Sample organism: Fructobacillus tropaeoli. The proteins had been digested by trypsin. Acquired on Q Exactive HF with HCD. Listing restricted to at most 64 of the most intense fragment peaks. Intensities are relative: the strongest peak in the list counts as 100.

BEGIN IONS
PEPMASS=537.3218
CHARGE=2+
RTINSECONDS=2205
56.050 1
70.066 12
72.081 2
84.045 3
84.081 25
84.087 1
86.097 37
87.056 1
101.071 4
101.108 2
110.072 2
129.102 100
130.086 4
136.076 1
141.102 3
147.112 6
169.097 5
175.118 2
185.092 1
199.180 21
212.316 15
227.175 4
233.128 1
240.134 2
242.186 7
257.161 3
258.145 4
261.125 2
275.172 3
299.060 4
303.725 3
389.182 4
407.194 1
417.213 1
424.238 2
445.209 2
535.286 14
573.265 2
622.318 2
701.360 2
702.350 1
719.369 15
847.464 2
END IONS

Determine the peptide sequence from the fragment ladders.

The precursor at m/z 537.3218 with charge 2+ has a neutral mass of 1072.629 Da.

y series, read from the C-terminus, starting from water plus a proton (19.018):
y1 147.112: +128.094 = K
y2 275.172: +128.060 = Q
y4 535.286: +260.114 = a gap, perhaps L/I + M(+15.99), or P + Y
y5 622.318: +87.032 = S
y6 719.369: +97.051 = P
y7 847.464: +128.095 = K
From the last y ion up to MH+: 226.17 = a mass that would fit L/I + L/I

The steps fix [226.17 Da]KPS[260.114 Da]QK, where a mass stands for residues that they leave open.

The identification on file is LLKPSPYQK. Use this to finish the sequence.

The gap of 226.17 is LL, calculated 226.168.
The gap of 260.114 is PY, calculated 260.116.
The peptide's calculated mass is 1072.628 Da.

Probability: 99%
Peak assignments: 147.11 is y1 | 275.17 is y2 | 535.29 is y4 | 622.32 is y5 | 719.37 is y6 | 847.46 is y7 | 424.24 is y7 2+ | 227.18 is b2 | 129.10 is y1-H2O | 130.09 is y1-NH3 | 257.16 is y2-H2O | 258.15 is y2-NH3 | 701.36 is y6-H2O | 702.35 is y6-NH3 | 199.18 is a2 | 389.18 is PYQ internal | 445.21 is PSPY internal | 573.27 is PSPYQ internal | 70.07 is P immonium | 84.05 is Q-NH3 immonium | 84.08 is K-NH3 immonium | 86.10 is L/I immonium | 101.07 is Q immonium | 101.11 is K immonium | 136.08 is Y immonium